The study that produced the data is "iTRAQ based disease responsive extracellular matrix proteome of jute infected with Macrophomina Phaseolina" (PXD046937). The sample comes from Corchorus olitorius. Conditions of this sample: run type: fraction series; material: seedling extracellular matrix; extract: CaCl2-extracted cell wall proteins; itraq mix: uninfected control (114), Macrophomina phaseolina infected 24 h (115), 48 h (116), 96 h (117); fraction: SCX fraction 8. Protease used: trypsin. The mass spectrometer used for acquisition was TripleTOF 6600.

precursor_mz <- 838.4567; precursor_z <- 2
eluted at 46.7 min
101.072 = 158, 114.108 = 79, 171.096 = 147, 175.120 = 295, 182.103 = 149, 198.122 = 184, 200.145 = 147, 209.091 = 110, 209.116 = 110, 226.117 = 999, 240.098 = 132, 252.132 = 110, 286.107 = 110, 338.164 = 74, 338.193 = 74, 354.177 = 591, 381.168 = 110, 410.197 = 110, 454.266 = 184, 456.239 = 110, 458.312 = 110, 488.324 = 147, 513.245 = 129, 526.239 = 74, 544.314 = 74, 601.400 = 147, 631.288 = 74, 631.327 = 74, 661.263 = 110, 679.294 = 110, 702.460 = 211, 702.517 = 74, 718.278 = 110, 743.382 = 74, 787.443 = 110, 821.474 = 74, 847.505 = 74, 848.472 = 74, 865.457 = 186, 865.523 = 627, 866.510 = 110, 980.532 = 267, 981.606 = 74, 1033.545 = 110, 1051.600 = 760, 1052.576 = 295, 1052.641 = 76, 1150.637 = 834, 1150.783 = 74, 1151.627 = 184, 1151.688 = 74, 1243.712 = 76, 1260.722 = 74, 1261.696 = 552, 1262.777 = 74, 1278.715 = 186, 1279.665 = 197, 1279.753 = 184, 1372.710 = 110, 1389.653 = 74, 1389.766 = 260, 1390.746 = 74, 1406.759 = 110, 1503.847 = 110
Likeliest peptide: ATPQQVADYTLSLLR, secure
Elemental formula: C74H122N20O24; Monoisotopic mass: 1674.8941 Da; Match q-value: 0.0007; Observed mass: 1674.899 Da; Residues whose order the peaks leave open: A1-T2, S12-L14
Peak labels:
226.117	internal PQ
1150.637	y(10)
1051.600	y(9)
865.523	y(7)
354.177	internal PQQ
1261.696	y(11)-17
175.120	y(1)
980.532	y(8)
1389.766	y(12)-17
702.460	y(6)
1278.715	y(11)
198.122	internal PQ-28
1151.627	y(10) isotope
101.072	imm. Q
488.324	y(4)
601.400	y(5)
252.132	b(3)-18
381.168	b(4)-17
1033.545	y(9)-18
1406.759	y(12)
1503.847	y(13)
631.327	y(11)-17(2+)
743.382	y(13)-18(2+)
847.505	y(7)-18
848.472	y(7)-17
1260.722	y(11)-18